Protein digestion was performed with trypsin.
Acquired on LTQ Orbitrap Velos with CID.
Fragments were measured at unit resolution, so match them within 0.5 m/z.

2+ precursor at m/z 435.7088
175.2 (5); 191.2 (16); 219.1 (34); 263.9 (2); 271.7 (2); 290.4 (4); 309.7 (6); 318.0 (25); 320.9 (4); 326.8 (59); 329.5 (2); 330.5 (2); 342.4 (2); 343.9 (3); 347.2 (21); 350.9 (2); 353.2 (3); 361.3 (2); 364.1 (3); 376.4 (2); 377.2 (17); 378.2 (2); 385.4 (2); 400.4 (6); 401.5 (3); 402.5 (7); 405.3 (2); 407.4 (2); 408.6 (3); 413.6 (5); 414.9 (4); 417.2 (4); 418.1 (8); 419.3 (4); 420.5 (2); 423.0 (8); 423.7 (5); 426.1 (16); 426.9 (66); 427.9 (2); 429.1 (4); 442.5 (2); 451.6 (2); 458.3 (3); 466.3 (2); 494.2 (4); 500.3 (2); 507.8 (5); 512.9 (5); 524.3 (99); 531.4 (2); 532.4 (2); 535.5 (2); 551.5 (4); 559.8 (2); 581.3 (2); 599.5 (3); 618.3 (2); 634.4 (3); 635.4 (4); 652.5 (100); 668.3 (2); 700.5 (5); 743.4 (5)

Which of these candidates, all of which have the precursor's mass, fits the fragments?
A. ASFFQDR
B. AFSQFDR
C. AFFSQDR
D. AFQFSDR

Candidate D.

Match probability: 99%
Explained peaks:
mz,ion
652.5,y5
524.3,y4
426.9,p-H2O^2
326.8,y5^2
219.1,b2
318.0,y5-H2O^2
347.2,b3
377.2,y3
191.2,a2
175.2,y1
494.2,b4
581.3,b5
378.2,y3 isotope